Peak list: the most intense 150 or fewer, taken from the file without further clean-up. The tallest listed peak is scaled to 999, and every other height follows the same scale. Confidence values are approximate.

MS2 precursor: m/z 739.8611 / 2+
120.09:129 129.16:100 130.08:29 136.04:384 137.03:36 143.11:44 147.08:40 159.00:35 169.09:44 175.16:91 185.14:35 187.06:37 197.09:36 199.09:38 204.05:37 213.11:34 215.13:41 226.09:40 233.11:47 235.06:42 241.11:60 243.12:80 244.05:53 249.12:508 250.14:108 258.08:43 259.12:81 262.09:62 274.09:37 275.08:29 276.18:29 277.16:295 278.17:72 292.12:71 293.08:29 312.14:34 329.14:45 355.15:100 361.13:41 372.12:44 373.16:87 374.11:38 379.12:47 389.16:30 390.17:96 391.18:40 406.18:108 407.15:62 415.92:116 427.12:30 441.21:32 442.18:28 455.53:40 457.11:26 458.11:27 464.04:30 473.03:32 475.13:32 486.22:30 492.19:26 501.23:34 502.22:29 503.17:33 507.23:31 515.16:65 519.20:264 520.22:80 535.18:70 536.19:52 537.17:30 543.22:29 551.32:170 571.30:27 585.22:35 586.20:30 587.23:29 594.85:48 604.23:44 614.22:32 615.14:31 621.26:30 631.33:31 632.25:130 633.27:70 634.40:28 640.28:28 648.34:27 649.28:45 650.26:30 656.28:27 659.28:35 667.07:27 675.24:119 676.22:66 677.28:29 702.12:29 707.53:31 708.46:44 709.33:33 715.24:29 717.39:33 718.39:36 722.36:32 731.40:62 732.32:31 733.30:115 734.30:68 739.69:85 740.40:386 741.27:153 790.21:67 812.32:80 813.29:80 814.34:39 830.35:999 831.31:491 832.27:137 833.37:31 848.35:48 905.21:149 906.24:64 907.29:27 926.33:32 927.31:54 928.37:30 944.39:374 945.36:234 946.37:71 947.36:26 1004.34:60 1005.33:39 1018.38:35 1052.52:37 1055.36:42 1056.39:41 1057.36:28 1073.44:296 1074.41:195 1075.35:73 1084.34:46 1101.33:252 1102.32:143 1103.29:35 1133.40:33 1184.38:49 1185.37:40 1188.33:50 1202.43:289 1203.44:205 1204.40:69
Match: YLEENPTIEQSR (0.99)
Chemical formula: C63H99N17O24
Intensity explained: 45%
Cleavages seen: 10 of 11
Precursor neutral mass: 1477.708 Da
Order taken from the database: Y1-L2
Peak identities:
175.16: y1
249.12: a2
259.12: b2-H2O
262.09: y2
277.16: b2
372.12: y3-H2O
373.16: y3-NH3
390.17: y3
406.18: b3
415.92: y7++
519.20: y4
520.22: y4 M+1
535.18: b4
614.22: y5-H2O
621.26: a5
632.25: y5
633.27: y5 M+1
733.30: y6
734.30: y6 M+1
812.32: y7-H2O
830.35: y7
831.31: y7 M+1
944.39: y8
945.36: y8 M+1
1073.44: y9
1074.41: y9 M+1
1202.43: y10
1203.44: y10 M+1

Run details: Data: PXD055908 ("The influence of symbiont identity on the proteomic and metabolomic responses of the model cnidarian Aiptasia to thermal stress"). organism=Exaiptasia diaphana. Conditions of this sample: material: host tissue fraction (symbionts removed). Proteolytic enzyme: trypsin. Instrument: Orbitrap Fusion Lumos, HCD. Fragment m/z values are accurate only to about 0.5.